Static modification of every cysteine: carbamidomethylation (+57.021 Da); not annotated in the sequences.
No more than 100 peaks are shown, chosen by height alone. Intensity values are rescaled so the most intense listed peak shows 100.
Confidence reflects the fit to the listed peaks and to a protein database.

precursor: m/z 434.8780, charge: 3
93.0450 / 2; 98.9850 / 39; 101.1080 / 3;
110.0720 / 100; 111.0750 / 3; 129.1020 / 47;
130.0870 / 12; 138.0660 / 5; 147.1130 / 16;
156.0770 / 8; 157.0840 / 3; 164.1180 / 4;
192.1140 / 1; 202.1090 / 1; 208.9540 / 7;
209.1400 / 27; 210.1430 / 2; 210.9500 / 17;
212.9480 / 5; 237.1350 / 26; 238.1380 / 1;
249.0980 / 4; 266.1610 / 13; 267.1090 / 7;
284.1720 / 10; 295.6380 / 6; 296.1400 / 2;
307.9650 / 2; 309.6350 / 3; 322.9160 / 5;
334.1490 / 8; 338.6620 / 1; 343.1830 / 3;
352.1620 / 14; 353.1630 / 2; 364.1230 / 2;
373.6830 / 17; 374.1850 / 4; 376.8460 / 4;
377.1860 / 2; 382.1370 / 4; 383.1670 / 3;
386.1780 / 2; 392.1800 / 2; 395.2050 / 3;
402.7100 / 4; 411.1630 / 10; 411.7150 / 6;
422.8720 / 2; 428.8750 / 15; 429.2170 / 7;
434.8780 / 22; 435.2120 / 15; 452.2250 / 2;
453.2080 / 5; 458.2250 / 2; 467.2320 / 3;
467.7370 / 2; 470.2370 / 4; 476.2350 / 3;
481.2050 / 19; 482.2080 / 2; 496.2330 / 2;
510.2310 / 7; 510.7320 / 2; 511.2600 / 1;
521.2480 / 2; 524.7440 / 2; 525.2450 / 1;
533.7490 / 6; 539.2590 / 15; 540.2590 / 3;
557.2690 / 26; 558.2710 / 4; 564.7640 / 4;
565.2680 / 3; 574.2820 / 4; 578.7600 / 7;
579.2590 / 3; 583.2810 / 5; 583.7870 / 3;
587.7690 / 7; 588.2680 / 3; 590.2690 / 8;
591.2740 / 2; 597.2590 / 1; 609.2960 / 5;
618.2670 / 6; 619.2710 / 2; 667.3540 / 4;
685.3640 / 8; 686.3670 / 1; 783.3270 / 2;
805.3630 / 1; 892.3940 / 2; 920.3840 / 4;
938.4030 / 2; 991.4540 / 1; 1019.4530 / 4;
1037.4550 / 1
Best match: HVDEHKSGEHK
Certainty: 0.99
Molecular formula: C54H83N19O19 | Precursor mass error: +0.7 ppm | Bond coverage: 9 of 10 | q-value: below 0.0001 | From protein: Dehydrin HIRD11 (HIRD11, Q9SLJ2) | Protein positions: 32-42 | Organism: Arabidopsis thaliana | Order taken from the database: G8-E9
What each peak is: Imm-K at 101.11, Imm-H at 110.07, Imm-H iso1 at 111.08, y1-H2O at 129.10, y1-NH3 at 130.09, y1 at 147.11, a2 at 209.14, a2 iso1 at 210.14, b2 at 237.14, b2 iso1 at 238.14, internal EH-H2O at 249.10, y2-H2O at 266.16, internal EH at 267.11, y2 at 284.17, b5++ at 309.64, b3-H2O at 334.15, y6++ at 343.18, b3 at 352.16, b3 iso1 at 353.16, internal DEH-H2O at 364.12, b6++ at 373.68, b6++ iso1 at 374.19, internal DEH at 382.14, y3-H2O at 395.21, y7-H2O++ at 402.71, internal SGEH at 411.16, y7++ at 411.72, precursor-H2O+++ at 428.88, precursor+++ at 434.88, precursor+++ iso1 at 435.21, y4-H2O at 452.23, y4-NH3 at 453.21, y8-H2O++ at 467.23, y8-H2O++ iso1 at 467.74, y4 at 470.24, y8++ at 476.24, b4 at 481.21, b4 iso1 at 482.21, b9++ at 510.23, b9++ iso1 at 510.73, y9-H2O++ at 524.74, y9-H2O++ iso1 at 525.25, y9++ at 533.75, y5-H2O at 539.26, y5-H2O iso1 at 540.26, y5 at 557.27, y5 iso1 at 558.27, y10-H2O++ at 574.28, b10++ at 578.76, b10++ iso1 at 579.26, y10++ at 583.28, y10++ iso1 at 583.79, a5 at 590.27, a5 iso1 at 591.27, b5 at 618.27, b5 iso1 at 619.27, y6-H2O at 667.35, y6 at 685.36, y6 iso1 at 686.37, a9 at 991.45, b9 at 1019.45

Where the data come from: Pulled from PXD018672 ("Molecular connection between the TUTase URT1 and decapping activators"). The sample comes from Arabidopsis thaliana. Proteins were subjected to digestion with trypsin.